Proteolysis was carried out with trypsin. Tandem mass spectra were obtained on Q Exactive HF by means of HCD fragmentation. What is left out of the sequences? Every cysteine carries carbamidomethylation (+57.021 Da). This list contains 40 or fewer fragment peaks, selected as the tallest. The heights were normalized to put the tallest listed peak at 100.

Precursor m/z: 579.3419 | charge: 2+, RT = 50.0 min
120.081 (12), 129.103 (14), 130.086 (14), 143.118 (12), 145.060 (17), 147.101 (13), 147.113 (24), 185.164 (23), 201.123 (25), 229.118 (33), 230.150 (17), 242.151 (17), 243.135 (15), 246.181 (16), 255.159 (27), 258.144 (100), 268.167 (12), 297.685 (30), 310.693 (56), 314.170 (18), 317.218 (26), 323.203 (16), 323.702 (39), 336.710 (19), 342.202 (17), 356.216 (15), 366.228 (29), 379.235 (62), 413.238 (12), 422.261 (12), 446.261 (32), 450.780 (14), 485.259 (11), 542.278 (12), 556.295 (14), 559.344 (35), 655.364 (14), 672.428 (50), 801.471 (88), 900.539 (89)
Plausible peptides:
1. SGIVEIIEAVK (99%)
Modified residues: none
Formula: C52H92N12O17
Explained intensity: 61%
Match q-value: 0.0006
Matched peaks:
258.144 b3+
900.539 y8+
801.471 y7+
672.428 y6+
559.344 y5+
229.118 internal VE
446.261 y4+
317.218 y3+
201.123 internal VE-CO
147.113 y1+
314.170 internal IEA
342.202 internal IVE
145.060 b2+
230.150 a3+
246.181 y2+
243.135 internal EI
356.216 internal EII
129.103 y1-H2O+
130.086 y1-NH3+
413.238 internal IEAV
485.259 internal EIIE